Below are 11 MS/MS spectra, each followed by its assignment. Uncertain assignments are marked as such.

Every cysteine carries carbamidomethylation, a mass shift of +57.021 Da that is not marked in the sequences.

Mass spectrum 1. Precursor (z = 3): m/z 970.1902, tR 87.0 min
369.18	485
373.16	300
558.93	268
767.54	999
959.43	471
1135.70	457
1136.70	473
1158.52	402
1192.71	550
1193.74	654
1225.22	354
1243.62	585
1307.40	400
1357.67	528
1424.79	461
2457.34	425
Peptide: GGSNSGLRDDAQLIGFQGPAAEPIAILLK, tentative, 60% / anything else, tentative, 40%
Ions assigned:
369.18	485	internal-PAAE
373.16	300	unassigned
558.93	268	unassigned
767.54	999	y7+
959.43	471	b10+
1135.70	457	y11+
1136.70	473	y11+ M+1
1158.52	402	b12+
1192.71	550	y12+
1193.74	654	unassigned
1225.22	354	unassigned
1243.62	585	unassigned
1307.40	400	unassigned
1357.67	528	unassigned
1424.79	461	unassigned
2457.34	425	unassigned

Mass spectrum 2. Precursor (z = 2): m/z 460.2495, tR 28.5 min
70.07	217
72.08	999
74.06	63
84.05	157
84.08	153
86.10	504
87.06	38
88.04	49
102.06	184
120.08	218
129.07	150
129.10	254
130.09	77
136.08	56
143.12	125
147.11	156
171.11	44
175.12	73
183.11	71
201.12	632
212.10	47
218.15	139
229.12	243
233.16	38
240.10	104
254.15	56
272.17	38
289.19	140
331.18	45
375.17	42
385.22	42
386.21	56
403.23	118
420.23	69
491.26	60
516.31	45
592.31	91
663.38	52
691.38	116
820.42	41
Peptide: VEVTAMAAK, confident, 99%
Explained intensity: 62%
Ions assigned:
70.07	217	unassigned
72.08	999	imm V
74.06	63	imm T
84.05	157	imm E-H2O
84.08	153	imm K-NH3
86.10	504	unassigned
87.06	38	unassigned
88.04	49	unassigned
102.06	184	imm E
120.08	218	unassigned
129.07	150	unassigned
129.10	254	y1-H2O+
130.09	77	y1-NH3+
136.08	56	unassigned
143.12	125	unassigned
147.11	156	y1+
171.11	44	unassigned
175.12	73	unassigned
183.11	71	unassigned
201.12	632	a2+
212.10	47	unassigned
218.15	139	y2+
229.12	243	b2+
233.16	38	unassigned
240.10	104	unassigned
254.15	56	unassigned
272.17	38	unassigned
289.19	140	y3+
331.18	45	unassigned
375.17	42	internal-TAMA
385.22	42	unassigned
386.21	56	unassigned
403.23	118	unassigned
420.23	69	y4+
491.26	60	y5+
516.31	45	unassigned
592.31	91	y6+
663.38	52	unassigned
691.38	116	y7+
820.42	41	y8+

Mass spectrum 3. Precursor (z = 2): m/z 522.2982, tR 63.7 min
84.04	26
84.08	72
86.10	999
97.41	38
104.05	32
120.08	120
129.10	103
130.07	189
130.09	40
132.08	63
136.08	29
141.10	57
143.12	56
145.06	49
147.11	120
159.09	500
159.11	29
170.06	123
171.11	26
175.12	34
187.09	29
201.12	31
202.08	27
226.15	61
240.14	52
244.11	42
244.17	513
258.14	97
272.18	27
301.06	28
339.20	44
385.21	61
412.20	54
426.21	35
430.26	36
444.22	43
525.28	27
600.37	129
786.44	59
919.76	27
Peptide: SGLWGISVPK, confident, 99%
Explained intensity: 76%
Ions assigned:
84.04	26	unassigned
84.08	72	imm K-NH3
86.10	999	imm L/I
97.41	38	unassigned
104.05	32	unassigned
120.08	120	unassigned
129.10	103	y1-H2O+
130.07	189	unassigned
130.09	40	y1-NH3+
132.08	63	unassigned
136.08	29	unassigned
141.10	57	unassigned
143.12	56	internal-GL-CO
145.06	49	b2+
147.11	120	y1+
159.09	500	imm W
159.11	29	unassigned
170.06	123	unassigned
171.11	26	internal-GL
175.12	34	unassigned
187.09	29	unassigned
201.12	31	internal-IS
202.08	27	unassigned
226.15	61	y2-H2O+
240.14	52	b3-H2O+
244.11	42	internal-WG
244.17	513	y2+
258.14	97	b3+
272.18	27	y5++
301.06	28	unassigned
339.20	44	unassigned
385.21	61	y7-NH3++
412.20	54	unassigned
426.21	35	b4-H2O+
430.26	36	y4+
444.22	43	b4+
525.28	27	unassigned
600.37	129	y6+
786.44	59	y7+
919.76	27	unassigned

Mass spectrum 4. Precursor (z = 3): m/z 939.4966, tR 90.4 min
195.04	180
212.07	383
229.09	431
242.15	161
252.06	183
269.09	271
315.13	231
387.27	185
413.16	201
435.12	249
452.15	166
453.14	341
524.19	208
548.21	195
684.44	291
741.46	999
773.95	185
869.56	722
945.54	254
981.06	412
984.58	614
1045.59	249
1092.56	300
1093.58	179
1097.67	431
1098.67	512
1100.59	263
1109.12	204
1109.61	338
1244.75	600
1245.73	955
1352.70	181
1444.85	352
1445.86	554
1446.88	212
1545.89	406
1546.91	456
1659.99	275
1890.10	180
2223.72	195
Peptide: NNGGGSLQEATELTSLFIDKGPTVLVR, fairly confident, 90%
Explained intensity: 56%
Ions assigned:
195.04	180	unassigned
212.07	383	b2-NH3+
229.09	431	b2+
242.15	161	internal-LQ
252.06	183	unassigned
269.09	271	b3-NH3+
315.13	231	unassigned
387.27	185	y3+
413.16	201	unassigned
435.12	249	unassigned
452.15	166	unassigned
453.14	341	unassigned
524.19	208	unassigned
548.21	195	unassigned
684.44	291	y6+
741.46	999	y7+
773.95	185	unassigned
869.56	722	y8+
945.54	254	unassigned
981.06	412	unassigned
984.58	614	y9+
1045.59	249	unassigned
1092.56	300	unassigned
1093.58	179	unassigned
1097.67	431	y10+
1098.67	512	y10+ M+1
1100.59	263	y20-NH3++
1109.12	204	y20++
1109.61	338	y20++ M+1
1244.75	600	y11+
1245.73	955	unassigned
1352.70	181	unassigned
1444.85	352	y13+
1445.86	554	y13+ M+1
1446.88	212	unassigned
1545.89	406	y14+
1546.91	456	unassigned
1659.99	275	unassigned
1890.10	180	unassigned
2223.72	195	unassigned

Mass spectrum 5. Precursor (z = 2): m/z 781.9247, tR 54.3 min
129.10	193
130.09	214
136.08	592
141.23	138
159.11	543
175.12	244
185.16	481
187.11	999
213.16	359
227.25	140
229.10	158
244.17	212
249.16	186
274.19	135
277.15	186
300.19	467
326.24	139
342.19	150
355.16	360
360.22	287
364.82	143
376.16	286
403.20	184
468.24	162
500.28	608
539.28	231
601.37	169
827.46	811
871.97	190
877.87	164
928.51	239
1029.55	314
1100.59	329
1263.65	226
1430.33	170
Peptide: SVIYATTPEQLAAAK, confident, 99%
Explained intensity: 71%
Ions assigned:
129.10	193	y1-H2O+
130.09	214	y1-NH3+
136.08	592	imm Y
141.23	138	unassigned
159.11	543	a2+
175.12	244	unassigned
185.16	481	internal-VI-CO
187.11	999	b2+
213.16	359	internal-VI
227.25	140	unassigned
229.10	158	unassigned
244.17	212	unassigned
249.16	186	internal-IY-CO
274.19	135	unassigned
277.15	186	internal-IY
300.19	467	b3+
326.24	139	unassigned
342.19	150	unassigned
355.16	360	internal-PEQ
360.22	287	y4+
364.82	143	unassigned
376.16	286	unassigned
403.20	184	unassigned
468.24	162	internal-PEQL
500.28	608	unassigned
539.28	231	internal-PEQLA
601.37	169	y6+
827.46	811	y8+
871.97	190	unassigned
877.87	164	unassigned
928.51	239	y9+
1029.55	314	y10+
1100.59	329	y11+
1263.65	226	y12+
1430.33	170	unassigned

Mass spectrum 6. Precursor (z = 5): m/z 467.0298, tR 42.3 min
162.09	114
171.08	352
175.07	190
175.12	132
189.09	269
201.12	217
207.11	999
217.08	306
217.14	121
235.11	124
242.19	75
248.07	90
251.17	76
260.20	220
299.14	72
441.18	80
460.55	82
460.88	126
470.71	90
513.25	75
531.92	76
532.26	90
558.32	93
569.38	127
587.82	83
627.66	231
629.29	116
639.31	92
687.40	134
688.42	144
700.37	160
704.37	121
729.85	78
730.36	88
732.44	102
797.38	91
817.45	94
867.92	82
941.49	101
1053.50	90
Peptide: TDSFSCNVRHEGLKNYYLK, fairly confident, 90%
Explained intensity: 24%
Ions assigned:
162.09	114	unassigned
171.08	352	unassigned
175.07	190	unassigned
175.12	132	unassigned
189.09	269	a2+
201.12	217	unassigned
207.11	999	unassigned
217.08	306	b2+
217.14	121	unassigned
235.11	124	unassigned
242.19	75	y2-H2O+
248.07	90	unassigned
251.17	76	unassigned
260.20	220	y2+
299.14	72	unassigned
441.18	80	internal-NYY
460.55	82	unassigned
460.88	126	unassigned
470.71	90	unassigned
513.25	75	unassigned
531.92	76	unassigned
532.26	90	unassigned
558.32	93	unassigned
569.38	127	unassigned
587.82	83	unassigned
627.66	231	y15+++
629.29	116	unassigned
639.31	92	unassigned
687.40	134	unassigned
688.42	144	unassigned
700.37	160	y5+
704.37	121	unassigned
729.85	78	unassigned
730.36	88	unassigned
732.44	102	unassigned
797.38	91	unassigned
817.45	94	y13++
867.92	82	unassigned
941.49	101	unassigned
1053.50	90	unassigned

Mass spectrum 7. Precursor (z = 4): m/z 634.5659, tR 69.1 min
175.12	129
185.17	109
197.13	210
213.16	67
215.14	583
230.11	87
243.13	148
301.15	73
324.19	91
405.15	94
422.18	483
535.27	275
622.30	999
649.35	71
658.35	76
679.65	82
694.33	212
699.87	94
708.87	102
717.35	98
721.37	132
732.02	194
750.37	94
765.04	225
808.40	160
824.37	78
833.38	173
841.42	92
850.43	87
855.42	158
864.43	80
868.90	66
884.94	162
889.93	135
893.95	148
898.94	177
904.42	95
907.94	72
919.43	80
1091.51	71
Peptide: DIVM(+15.99)TQTAPSALVTPGESVSISCR, fairly confident, 90%
Explained intensity: 39%
Ions assigned:
175.12	129	y1+
185.17	109	unassigned
197.13	210	unassigned
213.16	67	unassigned
215.14	583	unassigned
230.11	87	unassigned
243.13	148	unassigned
301.15	73	internal-QTA
324.19	91	unassigned
405.15	94	y3-NH3+
422.18	483	y3+
535.27	275	y4+
622.30	999	y5+
649.35	71	unassigned
658.35	76	unassigned
679.65	82	unassigned
694.33	212	unassigned
699.87	94	unassigned
708.87	102	unassigned
717.35	98	unassigned
721.37	132	y6+
732.02	194	unassigned
750.37	94	unassigned
765.04	225	unassigned
808.40	160	y7+
824.37	78	unassigned
833.38	173	unassigned
841.42	92	unassigned
850.43	87	unassigned
855.42	158	unassigned
864.43	80	unassigned
868.90	66	unassigned
884.94	162	unassigned
889.93	135	unassigned
893.95	148	unassigned
898.94	177	unassigned
904.42	95	unassigned
907.94	72	y18-NH3++
919.43	80	y8-H2O+
1091.51	71	y10+

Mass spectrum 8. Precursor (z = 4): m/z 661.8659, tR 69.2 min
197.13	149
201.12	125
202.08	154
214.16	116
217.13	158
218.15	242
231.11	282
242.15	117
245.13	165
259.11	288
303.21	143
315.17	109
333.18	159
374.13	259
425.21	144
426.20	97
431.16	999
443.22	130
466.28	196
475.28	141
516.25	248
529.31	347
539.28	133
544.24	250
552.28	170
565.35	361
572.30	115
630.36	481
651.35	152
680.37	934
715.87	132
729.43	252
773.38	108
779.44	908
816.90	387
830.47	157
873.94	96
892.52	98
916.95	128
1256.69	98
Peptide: IPFLQSDKVDLILANM(+15.99)TVTPERK, fairly confident, 90%
Explained intensity: 16%
Ions assigned:
197.13	149	unassigned
201.12	125	unassigned
202.08	154	unassigned
214.16	116	unassigned
217.13	158	unassigned
218.15	242	unassigned
231.11	282	unassigned
242.15	117	unassigned
245.13	165	unassigned
259.11	288	unassigned
303.21	143	y2+
315.17	109	unassigned
333.18	159	unassigned
374.13	259	unassigned
425.21	144	unassigned
426.20	97	unassigned
431.16	999	unassigned
443.22	130	unassigned
466.28	196	unassigned
475.28	141	unassigned
516.25	248	unassigned
529.31	347	y4+
539.28	133	unassigned
544.24	250	unassigned
552.28	170	unassigned
565.35	361	unassigned
572.30	115	b10++
630.36	481	y5+
651.35	152	unassigned
680.37	934	unassigned
715.87	132	unassigned
729.43	252	y6+
773.38	108	unassigned
779.44	908	unassigned
816.90	387	unassigned
830.47	157	y7+
873.94	96	unassigned
892.52	98	unassigned
916.95	128	unassigned
1256.69	98	b11+

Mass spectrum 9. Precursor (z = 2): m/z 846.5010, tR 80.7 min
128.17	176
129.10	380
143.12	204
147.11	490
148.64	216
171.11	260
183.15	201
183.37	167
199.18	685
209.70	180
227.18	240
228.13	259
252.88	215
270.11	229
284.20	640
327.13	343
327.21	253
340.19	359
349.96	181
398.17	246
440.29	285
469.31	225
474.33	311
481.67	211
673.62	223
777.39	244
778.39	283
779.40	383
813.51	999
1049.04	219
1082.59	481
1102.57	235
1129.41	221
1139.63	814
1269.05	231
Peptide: LIGLGVGPGDPELITLK, fairly confident, 90%
Explained intensity: 59%
Ions assigned:
128.17	176	unassigned
129.10	380	y1-H2O+
143.12	204	internal-IG-CO
147.11	490	y1+
148.64	216	unassigned
171.11	260	internal-IG
183.15	201	unassigned
183.37	167	unassigned
199.18	685	a2+
209.70	180	unassigned
227.18	240	b2+
228.13	259	internal-GLG
252.88	215	unassigned
270.11	229	internal-PGD
284.20	640	b3+
327.13	343	internal-GPGD
327.21	253	unassigned
340.19	359	internal-PEL
349.96	181	unassigned
398.17	246	unassigned
440.29	285	unassigned
469.31	225	unassigned
474.33	311	y4+
481.67	211	unassigned
673.62	223	unassigned
777.39	244	unassigned
778.39	283	unassigned
779.40	383	unassigned
813.51	999	y7+
1049.04	219	unassigned
1082.59	481	y10+
1102.57	235	unassigned
1129.41	221	unassigned
1139.63	814	y11+
1269.05	231	unassigned

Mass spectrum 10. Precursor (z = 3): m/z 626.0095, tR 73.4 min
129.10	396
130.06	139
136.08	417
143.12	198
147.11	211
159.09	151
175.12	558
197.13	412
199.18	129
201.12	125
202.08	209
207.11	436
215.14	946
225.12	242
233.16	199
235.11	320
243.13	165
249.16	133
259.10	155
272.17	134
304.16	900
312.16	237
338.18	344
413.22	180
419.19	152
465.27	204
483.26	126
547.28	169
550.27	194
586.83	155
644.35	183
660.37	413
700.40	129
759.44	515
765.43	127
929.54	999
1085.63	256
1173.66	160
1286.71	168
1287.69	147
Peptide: ELSFLNSGVGIVLKDER, confident, 99%
Explained intensity: 66%
Ions assigned:
129.10	396	unassigned
130.06	139	unassigned
136.08	417	unassigned
143.12	198	unassigned
147.11	211	unassigned
159.09	151	unassigned
175.12	558	y1+
197.13	412	unassigned
199.18	129	unassigned
201.12	125	internal-LS
202.08	209	internal-NS
207.11	436	internal-SF-CO
215.14	946	a2+
225.12	242	b2-H2O+
233.16	199	unassigned
235.11	320	internal-SF
243.13	165	b2+
249.16	133	unassigned
259.10	155	internal-NSG
272.17	134	unassigned
304.16	900	y2+
312.16	237	b3-H2O+
338.18	344	unassigned
413.22	180	unassigned
419.19	152	y3+
465.27	204	y8++
483.26	126	unassigned
547.28	169	y4+
550.27	194	unassigned
586.83	155	y11++
644.35	183	unassigned
660.37	413	y5+
700.40	129	y13++
759.44	515	y6+
765.43	127	y14-NH3++
929.54	999	y8+
1085.63	256	y10+
1173.66	160	unassigned
1286.71	168	y12+
1287.69	147	unassigned

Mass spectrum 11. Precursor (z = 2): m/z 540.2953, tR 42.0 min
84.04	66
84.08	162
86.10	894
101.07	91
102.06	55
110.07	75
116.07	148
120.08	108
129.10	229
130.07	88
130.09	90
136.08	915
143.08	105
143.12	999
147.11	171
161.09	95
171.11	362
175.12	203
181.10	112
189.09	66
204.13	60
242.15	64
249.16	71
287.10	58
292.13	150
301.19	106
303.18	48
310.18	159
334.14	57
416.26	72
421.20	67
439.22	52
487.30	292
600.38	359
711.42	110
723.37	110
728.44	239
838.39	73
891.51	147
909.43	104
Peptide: STYQLALQR, confident, 99%
Explained intensity: 52%
Ions assigned:
84.04	66	imm Q-NH3
84.08	162	unassigned
86.10	894	imm L/I
101.07	91	imm Q
102.06	55	unassigned
110.07	75	unassigned
116.07	148	unassigned
120.08	108	unassigned
129.10	229	unassigned
130.07	88	unassigned
130.09	90	unassigned
136.08	915	imm Y
143.08	105	unassigned
143.12	999	unassigned
147.11	171	unassigned
161.09	95	a2+
171.11	362	unassigned
175.12	203	y1+
181.10	112	unassigned
189.09	66	b2+
204.13	60	unassigned
242.15	64	internal-QL
249.16	71	unassigned
287.10	58	unassigned
292.13	150	internal-YQ
301.19	106	unassigned
303.18	48	y2+
310.18	159	unassigned
334.14	57	b3-H2O+
416.26	72	y3+
421.20	67	unassigned
439.22	52	unassigned
487.30	292	y4+
600.38	359	y5+
711.42	110	y6-NH3+
723.37	110	unassigned
728.44	239	y6+
838.39	73	unassigned
891.51	147	y7+
909.43	104	unassigned

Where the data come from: Proteins were proteolysed with trypsin. The fragmentation method was HCD, and the measurements were made on Q Exactive.